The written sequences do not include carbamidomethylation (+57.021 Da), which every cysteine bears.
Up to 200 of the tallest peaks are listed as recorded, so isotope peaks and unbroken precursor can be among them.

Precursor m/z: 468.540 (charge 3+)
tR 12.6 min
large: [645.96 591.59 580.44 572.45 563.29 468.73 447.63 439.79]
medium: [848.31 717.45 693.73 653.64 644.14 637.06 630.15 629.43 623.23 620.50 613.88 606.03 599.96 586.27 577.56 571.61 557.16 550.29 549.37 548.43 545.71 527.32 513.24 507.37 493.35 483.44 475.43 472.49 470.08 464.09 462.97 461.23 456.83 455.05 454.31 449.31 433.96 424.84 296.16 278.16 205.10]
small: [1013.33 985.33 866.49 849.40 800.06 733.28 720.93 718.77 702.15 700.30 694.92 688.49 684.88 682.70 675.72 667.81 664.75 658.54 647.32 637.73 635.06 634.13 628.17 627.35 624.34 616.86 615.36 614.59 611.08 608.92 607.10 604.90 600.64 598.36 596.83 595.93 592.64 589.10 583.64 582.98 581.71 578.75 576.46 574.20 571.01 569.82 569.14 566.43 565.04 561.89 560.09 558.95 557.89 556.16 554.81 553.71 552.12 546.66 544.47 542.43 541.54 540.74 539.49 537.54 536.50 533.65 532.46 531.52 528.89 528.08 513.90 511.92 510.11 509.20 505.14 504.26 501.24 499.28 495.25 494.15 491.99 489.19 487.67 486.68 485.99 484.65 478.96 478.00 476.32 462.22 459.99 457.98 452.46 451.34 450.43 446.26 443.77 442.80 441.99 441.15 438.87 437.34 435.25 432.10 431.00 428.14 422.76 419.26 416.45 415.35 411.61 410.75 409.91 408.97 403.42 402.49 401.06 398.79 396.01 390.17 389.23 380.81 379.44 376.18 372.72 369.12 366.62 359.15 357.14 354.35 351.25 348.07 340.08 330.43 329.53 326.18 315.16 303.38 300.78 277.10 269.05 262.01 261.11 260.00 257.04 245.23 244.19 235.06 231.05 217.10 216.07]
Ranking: {"LM[Oxidation]SAHMHMGNMK": "99%"}
Elemental formula: C56H94N18O16S4 | Theoretical neutral mass: 1402.5978 Da | Share of listed intensity explained: 17% | Backbone bonds with an ion: 10 of 11 | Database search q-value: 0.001 | Neutral mass: 1402.598 Da
Peaks accounted for:
  278.16 y2
  419.26 b4
  424.84 y7^2
  449.31 y4
  462.97 precursor-H2O^3
  493.35 y8^2
  528.89 y9^2
  572.45 y10^2
  580.44 y5
  629.43 b11^2
  645.96 y11^2
  717.45 y6
  848.31 y7
  849.40 y7 M+1

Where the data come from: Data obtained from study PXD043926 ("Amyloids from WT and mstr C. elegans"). organism=Caenorhabditis elegans. The study profiles the amyloid proteome of Caenorhabditis elegans, comparing wild-type (N2) worms with an mstr strain. Amyloids were enriched from young adult worms and analysed by bottom-up proteomics. Sample details: strain: N2; genotype: wild type; material: whole worms; time: young adult; extract: amyloid enrichment (water-recovered, NaCl-precipitated insoluble fraction). The proteins underwent trypsin digestion. Fragmentation: HCD; instrument: Orbitrap Fusion Lumos. Fragment m/z values are accurate only to about 0.5.